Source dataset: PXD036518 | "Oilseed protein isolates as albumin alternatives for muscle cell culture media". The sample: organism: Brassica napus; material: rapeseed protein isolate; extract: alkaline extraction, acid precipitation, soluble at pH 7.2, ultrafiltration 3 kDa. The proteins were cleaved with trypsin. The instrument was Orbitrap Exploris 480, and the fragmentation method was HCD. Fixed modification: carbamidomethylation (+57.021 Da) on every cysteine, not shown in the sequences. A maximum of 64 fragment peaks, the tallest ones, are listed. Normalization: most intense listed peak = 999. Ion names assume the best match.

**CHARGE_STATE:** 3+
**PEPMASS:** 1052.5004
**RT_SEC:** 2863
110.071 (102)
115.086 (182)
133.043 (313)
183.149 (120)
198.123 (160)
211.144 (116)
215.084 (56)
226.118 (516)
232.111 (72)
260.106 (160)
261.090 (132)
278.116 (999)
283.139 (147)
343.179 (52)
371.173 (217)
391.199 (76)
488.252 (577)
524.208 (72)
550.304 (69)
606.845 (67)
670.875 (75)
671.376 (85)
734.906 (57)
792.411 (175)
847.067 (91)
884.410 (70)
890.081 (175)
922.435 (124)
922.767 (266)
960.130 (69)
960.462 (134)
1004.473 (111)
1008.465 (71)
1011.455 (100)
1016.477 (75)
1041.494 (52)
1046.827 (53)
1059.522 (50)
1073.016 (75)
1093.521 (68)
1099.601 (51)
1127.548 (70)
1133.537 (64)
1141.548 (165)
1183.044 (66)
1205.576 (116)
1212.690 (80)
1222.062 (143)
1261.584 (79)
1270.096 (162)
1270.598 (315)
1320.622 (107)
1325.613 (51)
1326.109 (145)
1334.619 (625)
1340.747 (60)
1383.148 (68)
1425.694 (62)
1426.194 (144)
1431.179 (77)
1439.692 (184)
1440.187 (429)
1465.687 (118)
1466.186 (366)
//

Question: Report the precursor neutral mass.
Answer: The neutral mass is 3154.479 Da, from (m/z − 1.00728) × 3.

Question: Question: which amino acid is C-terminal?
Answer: Valine (V)

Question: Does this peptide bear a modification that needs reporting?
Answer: None to report.

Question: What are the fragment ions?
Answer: 110.071 [imm. H]; 133.043 [imm. C(cam)]; 183.149 [int. PL-CO]; 198.123 [a2]; 211.144 [int. PL]; 226.118 [b2]; 260.106 [y2-H2O]; 278.116 [y2]; 283.139 [b3]; 371.173 [int. PLC]; 391.199 [y3]; 488.252 [y4]; 524.208 [int. HQEE]; 550.304 [b10 2+]; 606.845 [b11 2+]; 670.875 [b12 2+]; 671.376 [b12 2+ iso1]; 734.906 [b13 2+]; 792.411 [b7]; 1011.455 [y8]; 1016.477 [b17 2+]; 1046.827 [prec-NH3 3+]; 1073.016 [b18 2+]; 1099.601 [b10]; 1141.548 [b19 2+]; 1205.576 [b20 2+]; 1212.690 [b11]; 1261.584 [b21-NH3 2+]; 1270.096 [b21 2+]; 1270.598 [b21 2+ iso1]; 1325.613 [b22-H2O 2+]; 1326.109 [b22-NH3 2+]; 1334.619 [b22 2+]; 1340.747 [b12]; 1383.148 [b23 2+]; 1431.179 [b24-NH3 2+]; 1439.692 [b24 2+]; 1440.187 [b24 2+ iso1]; 1465.687 [y24 2+]; 1466.186 [y24 2+ iso1]

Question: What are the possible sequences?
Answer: PQGPQQRPPLLQQCCNELHQEEPLCV
How sure: very high, 99%

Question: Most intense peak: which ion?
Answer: m/z 278.116: y2, the last 2 residues (CV), charge 1+.

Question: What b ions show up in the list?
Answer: b2, b3, b7, b10, b11, b12, b13, b17, b18, b19, b20, b21, b22, b23 and b24.

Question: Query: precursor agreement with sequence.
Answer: Calculation gives m/z 1052.4988, hence an error of +1.5 ppm.